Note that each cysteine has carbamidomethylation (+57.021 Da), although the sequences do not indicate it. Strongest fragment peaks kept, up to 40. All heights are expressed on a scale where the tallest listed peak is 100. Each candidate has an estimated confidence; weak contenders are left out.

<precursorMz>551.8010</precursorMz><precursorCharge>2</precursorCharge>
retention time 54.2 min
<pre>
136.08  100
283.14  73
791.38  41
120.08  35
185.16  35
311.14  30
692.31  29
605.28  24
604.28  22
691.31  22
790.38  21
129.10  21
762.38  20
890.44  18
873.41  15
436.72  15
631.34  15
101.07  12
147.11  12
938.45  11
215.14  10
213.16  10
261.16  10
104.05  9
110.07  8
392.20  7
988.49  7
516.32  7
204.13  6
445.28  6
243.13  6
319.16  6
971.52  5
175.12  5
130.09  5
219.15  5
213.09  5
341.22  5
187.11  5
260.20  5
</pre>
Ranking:
- LVQMDAANLK | 99%
Chemical formula: C47H83N13O15S
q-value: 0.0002
Ion assignments:
imm(Q)	101.07
imm(M)	104.05
y(1)-H2O	129.10
y(1)-NH3	130.09
y(1)	147.11
a(2)	185.16
b(2)	213.16
y(2)	260.20
b(3)	341.22
y(8)-H2O 2+	436.72
y(4)	445.28
y(5)	516.32
y(6)	631.34
y(7)	762.38
y(8)-NH3	873.41
y(8)	890.44
Likely also present: YFVSPDMNK/2 at m/z 550.76, with y(2) 261.16, b(2) 311.14, y(3) 392.20, y(5) 604.28, y(6) 691.31, y(7) 790.38

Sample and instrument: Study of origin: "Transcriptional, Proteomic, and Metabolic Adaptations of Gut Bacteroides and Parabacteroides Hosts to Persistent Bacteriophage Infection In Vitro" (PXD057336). Enzymatic digestion was performed using trypsin. Spectra were recorded on Orbitrap Exploris 480 using HCD fragmentation.